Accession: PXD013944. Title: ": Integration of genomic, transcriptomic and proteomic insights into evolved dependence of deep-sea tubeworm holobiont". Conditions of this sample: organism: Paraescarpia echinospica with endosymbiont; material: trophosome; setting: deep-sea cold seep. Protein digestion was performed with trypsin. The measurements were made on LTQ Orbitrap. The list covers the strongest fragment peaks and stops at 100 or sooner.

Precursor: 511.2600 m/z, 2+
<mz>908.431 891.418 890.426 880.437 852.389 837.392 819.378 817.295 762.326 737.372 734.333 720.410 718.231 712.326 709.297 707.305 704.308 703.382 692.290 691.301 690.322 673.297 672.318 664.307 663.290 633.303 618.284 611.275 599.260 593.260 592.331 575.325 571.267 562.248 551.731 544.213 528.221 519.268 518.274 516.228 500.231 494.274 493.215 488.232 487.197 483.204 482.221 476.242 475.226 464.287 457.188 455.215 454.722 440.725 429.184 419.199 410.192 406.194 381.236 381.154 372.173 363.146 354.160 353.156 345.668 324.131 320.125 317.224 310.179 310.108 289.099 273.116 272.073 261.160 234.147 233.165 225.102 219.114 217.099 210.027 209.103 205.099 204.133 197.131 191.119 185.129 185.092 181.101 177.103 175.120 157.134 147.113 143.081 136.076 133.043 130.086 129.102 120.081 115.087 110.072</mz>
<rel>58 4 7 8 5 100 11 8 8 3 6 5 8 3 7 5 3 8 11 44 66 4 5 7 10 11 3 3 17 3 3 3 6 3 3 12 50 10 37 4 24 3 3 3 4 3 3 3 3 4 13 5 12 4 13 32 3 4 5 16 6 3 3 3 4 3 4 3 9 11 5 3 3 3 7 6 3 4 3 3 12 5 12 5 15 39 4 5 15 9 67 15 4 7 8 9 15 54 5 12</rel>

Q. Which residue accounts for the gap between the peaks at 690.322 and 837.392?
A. For a gap of 147.070, the match is phenylalanine (F), with residue mass 147.068.

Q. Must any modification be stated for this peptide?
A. Modifications to report: none.

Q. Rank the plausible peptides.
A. LAFGDHAYK (confident, 99%)

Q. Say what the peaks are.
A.
837.392	y7
157.134	a2
690.322	y6
908.431	y8
120.081	immonium F
185.129	b2
518.274	y4
419.199	y7^2
381.154	int. GDHA
129.102	y1-H2O
177.103	int. FG-CO
147.113	y1
191.119	int. AF-CO
457.188	int. FGDH
454.722	y8^2
110.072	immonium H
209.103	int. HA
633.303	y5
819.378	y7-H2O
310.179	y2
130.086	y1-NH3
136.076	immonium Y
890.426	y8-H2O
672.318	y6-H2O
205.099	int. FG
487.197	int. DHAY
345.668	y6^2
219.114	int. AF
320.125	int. FGD
673.297	y6-NH3
324.131	int. DHA
410.192	y7-H2O^2

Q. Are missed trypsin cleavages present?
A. Count: 0.